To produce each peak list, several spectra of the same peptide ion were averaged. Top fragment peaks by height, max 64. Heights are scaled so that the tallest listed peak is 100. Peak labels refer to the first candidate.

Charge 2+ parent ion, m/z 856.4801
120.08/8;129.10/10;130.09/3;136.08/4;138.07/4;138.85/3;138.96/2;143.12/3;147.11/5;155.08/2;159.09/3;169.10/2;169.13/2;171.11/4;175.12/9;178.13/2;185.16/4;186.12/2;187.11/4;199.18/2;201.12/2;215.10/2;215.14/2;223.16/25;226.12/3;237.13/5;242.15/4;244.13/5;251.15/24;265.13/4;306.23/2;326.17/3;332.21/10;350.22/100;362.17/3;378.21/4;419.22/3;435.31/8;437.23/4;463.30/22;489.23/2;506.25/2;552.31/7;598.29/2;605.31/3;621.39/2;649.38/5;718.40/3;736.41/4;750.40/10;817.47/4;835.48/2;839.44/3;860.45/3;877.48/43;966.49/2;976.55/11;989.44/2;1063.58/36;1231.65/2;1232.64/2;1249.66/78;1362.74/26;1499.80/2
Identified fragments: immonium Y 136.08, immonium W 159.09, SV-H2O internal 169.10, y1 175.12, a2 185.16, SV internal 187.11, LT internal 215.14, HI-CO internal 223.16, VH internal 237.13, HI internal 251.15, PVE internal 326.17, b3-H2O 332.21, b3 350.22, a4 435.31, HIW internal 437.23, b4 463.30, PVEY internal 489.23, y4 552.31, a5 621.39, b5 649.38, b6-H2O 718.40, b6 736.41, y12++ 750.40, b7-H2O 817.47, b7 835.48, y7-NH3 860.45, y7 877.48, y8 976.55, y9 1063.58, y10-H2O 1231.65, y10-NH3 1232.64, y10 1249.66, y11 1362.74, y12 1499.80
Matches:
1) LVHIWSVPVEYLTR (confidence 99%)
Modifications: none
Formula: C82H126N20O20
Calculated mass: 1710.9457 Da
Cleavages seen: 8 of 13

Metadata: Species sampled: Escherichia coli. Fragmentation | HCD.